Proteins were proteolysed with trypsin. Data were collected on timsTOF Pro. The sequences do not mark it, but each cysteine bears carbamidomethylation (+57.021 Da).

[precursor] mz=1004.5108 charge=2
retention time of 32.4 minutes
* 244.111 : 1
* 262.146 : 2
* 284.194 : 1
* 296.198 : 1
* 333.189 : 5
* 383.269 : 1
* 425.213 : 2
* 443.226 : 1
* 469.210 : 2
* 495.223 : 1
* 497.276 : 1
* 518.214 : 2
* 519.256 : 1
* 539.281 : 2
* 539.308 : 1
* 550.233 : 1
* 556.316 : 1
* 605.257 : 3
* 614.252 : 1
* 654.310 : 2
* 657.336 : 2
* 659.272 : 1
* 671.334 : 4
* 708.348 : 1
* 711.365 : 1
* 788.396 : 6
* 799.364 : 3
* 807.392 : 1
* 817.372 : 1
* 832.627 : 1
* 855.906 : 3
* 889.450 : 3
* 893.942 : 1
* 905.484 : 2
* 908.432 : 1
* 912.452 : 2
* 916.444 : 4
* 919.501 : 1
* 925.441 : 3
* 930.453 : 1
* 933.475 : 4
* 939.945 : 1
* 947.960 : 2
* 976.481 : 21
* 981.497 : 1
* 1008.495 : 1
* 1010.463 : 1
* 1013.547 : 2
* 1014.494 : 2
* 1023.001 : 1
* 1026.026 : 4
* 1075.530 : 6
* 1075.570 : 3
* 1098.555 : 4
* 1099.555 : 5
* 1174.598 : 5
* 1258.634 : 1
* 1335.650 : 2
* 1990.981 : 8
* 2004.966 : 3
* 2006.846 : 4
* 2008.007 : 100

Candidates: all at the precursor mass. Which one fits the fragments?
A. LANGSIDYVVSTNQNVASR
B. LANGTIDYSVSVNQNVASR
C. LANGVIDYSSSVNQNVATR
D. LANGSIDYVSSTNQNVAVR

A. The number of matched b and y ions is 13 for A, 5 for B, 4 for C and 8 for D.

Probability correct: 99%
Interpreted peaks:
2008.007: precursor
976.481: y9
1075.530: y10
788.396: y7
333.189: y3
1174.598: y11
671.334: b7
933.475: b9
916.444: b9-NH3
889.450: y8
539.281: b6-NH3
912.452: y17^2
262.146: y2
657.336: y6-NH3
425.213: b5-H2O
947.960: y18^2
654.310: b7-NH3
556.316: b6
817.372: b8-NH3
443.226: b5